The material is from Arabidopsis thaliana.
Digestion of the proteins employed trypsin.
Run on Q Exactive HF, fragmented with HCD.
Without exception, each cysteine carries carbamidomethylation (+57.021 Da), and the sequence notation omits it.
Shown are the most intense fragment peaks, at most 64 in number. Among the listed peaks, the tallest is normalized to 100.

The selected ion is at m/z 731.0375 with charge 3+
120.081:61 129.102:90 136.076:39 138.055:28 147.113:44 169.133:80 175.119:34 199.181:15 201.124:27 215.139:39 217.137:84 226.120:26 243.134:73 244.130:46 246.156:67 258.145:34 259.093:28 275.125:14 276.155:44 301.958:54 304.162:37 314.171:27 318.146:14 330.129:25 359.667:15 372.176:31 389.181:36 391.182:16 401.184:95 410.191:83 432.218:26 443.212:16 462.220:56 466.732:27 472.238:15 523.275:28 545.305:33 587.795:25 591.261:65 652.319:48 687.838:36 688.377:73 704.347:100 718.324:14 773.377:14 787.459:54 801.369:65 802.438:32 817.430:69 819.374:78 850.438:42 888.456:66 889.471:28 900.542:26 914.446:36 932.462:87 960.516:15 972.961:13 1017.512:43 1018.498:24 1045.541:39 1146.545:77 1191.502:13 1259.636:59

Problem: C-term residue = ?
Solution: K, lysine.

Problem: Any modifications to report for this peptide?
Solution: Negative.

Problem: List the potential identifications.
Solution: HHESINTIIEEAILEADEK
Confidence: secure

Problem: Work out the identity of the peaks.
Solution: 147.11 = y1 | 276.16 = y2 | 391.18 = y3 | 462.22 = y4 | 591.26 = y5 | 704.35 = y6 | 817.43 = y7 | 1017.51 = y9 | 1146.55 = y10 | 1259.64 = y11 | 275.13 = b2 | 718.32 = b6 | 359.67 = b6++ | 819.37 = b7 | 410.19 = b7++ | 932.46 = b8 | 466.73 = b8++ | 1045.54 = b9 | 523.28 = b9++ | 587.80 = b10++ | 652.32 = b11++ | 687.84 = b12++ | 129.10 = y1-H2O | 258.15 = y2-H2O | 801.37 = b7-H2O | 401.18 = b7-H2O++ | 914.45 = b8-H2O | 201.12 = internal SI | 215.14 = internal TI | 243.13 = internal IE | 259.09 = internal EE | 314.17 = internal EAI | 330.13 = internal EEA | 372.18 = internal IEE | 443.21 = internal IEEA

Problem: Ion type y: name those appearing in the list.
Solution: y1, y2, y3, y4, y5, y6, y7, y9, y10 and y11.

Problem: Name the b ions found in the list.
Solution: b2, b6, b7, b8, b9, b10, b11 and b12.

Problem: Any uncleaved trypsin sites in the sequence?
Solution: Count: 0.

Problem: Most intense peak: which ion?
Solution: The signal at m/z 704.347 corresponds to y6, namely the last 6 residues (LEADEK), charge 1+.